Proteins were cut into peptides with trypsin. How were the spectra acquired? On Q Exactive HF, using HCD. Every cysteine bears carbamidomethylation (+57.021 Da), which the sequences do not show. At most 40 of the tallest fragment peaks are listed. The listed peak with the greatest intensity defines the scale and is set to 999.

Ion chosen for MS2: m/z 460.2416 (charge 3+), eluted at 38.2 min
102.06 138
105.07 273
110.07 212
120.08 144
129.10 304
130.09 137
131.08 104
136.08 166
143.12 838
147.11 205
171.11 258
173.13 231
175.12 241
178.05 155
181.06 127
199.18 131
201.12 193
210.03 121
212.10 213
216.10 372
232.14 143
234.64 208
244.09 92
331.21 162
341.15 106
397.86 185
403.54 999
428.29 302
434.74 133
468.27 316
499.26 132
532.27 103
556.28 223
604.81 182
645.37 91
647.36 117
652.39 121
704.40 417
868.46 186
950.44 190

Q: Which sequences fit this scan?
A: GIPNESEAIHVGR
How sure: confident

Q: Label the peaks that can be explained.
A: y_1 (175.12) | y_2 (232.14) | y_3 (331.21) | y_4 (468.27) | y_4++ (234.64) | y_6 (652.39) | y_8 (868.46) | y_8++ (434.74) | y_9++ (499.26) | y_10++ (556.28) | y_11++ (604.81) | y_11+++ (403.54) | b_2 (171.11) | a_2 (143.12) | internal PNE (341.15) | imm E (102.06) | imm H (110.07)